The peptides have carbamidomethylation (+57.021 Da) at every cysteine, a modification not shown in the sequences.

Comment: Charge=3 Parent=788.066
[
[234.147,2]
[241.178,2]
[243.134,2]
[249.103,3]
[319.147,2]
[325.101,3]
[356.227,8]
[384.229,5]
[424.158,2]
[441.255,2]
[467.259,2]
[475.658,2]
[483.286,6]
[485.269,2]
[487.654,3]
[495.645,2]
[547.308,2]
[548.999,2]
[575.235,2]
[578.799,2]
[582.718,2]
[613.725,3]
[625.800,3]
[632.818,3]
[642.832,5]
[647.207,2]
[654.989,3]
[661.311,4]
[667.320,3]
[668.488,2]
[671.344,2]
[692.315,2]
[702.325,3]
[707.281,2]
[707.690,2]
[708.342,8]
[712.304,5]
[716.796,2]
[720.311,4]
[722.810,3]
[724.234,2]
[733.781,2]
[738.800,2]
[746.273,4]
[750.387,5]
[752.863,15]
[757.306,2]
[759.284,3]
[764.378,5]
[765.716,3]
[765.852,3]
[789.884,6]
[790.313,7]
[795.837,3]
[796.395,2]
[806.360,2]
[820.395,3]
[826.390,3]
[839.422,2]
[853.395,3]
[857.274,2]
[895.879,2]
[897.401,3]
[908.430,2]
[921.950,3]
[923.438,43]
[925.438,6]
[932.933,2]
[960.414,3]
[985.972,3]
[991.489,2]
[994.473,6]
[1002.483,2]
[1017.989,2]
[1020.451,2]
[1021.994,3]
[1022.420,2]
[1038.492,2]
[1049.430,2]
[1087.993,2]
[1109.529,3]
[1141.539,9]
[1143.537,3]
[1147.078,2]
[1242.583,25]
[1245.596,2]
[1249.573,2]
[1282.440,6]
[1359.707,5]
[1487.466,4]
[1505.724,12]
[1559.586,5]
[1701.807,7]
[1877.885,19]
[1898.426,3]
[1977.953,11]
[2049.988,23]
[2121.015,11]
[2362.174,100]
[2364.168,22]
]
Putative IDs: unknown
Neutral mass: 2361.176 Da

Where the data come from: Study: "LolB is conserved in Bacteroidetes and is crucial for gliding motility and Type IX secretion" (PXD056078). The sample under study is from Flavobacterium johnsoniae. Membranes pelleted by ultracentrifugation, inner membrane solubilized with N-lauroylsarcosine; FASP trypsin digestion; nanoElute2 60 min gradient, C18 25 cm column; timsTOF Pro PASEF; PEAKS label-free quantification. For digestion, trypsin was used. Spectrometer: timsTOF Pro.